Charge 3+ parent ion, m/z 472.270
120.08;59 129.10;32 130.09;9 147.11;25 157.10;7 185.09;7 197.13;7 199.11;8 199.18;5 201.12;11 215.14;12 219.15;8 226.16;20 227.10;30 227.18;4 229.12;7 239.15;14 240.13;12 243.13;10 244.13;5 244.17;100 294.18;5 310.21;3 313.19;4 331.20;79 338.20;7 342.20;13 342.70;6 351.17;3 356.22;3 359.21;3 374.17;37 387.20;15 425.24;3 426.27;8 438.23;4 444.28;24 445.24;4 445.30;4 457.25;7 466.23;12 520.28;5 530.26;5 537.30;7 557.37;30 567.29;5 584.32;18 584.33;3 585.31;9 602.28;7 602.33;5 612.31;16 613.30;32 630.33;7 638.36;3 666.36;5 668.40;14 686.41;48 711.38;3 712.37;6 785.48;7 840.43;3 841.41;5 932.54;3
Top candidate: QKPEFVEIISPK
Confidence: 0.99
Could also be: -
Chemical formula: C66H107N15O19 | Theoretical neutral mass: 1413.7868 Da | Intensity explained: 84% | Bond coverage: 8 of 11 | Neutral mass: 1413.788 Da
Fragment assignments:
120.08,b2-H2O++
129.10,y1-H2O
130.09,y1-NH3
147.11,y1
157.10,y3-H2O++
185.09,SP internal
199.11,PE-CO internal
199.18,II-CO internal
201.12,IS internal
215.14,EI-CO internal
226.16,y2-H2O
227.10,PE internal
227.18,II internal
229.12,VE internal
239.15,b2-H2O
240.13,b2-NH3
243.13,EI internal
244.17,y2
313.19,y3-H2O
331.20,y3
338.20,EII-H2O internal
342.20,VEI internal
356.22,EII internal
374.17,PEF internal
426.27,y4-H2O
444.28,y4
466.23,b4-NH3
557.37,y5
602.28,PEFVE internal
602.33,a5
612.31,b5-H2O
613.30,b5-NH3
630.33,b5
668.40,y6-H2O
686.41,y6
711.38,b6-H2O
712.37,b6-NH3
785.48,y7
840.43,b7-H2O
841.41,b7-NH3
932.54,y8

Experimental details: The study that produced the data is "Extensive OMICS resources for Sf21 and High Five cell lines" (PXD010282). Species listed for the study: Spodoptera frugiperda and Trichoplusia ni. Sample details: strain: Sf21; material: cells; extract: tryptic peptides, high pH reversed-phase prefractionated; method: MaxQuant Andromeda peak list, HCD FTMS. The digest was prepared with trypsin. Note that fragments of known charge are reported as if singly charged.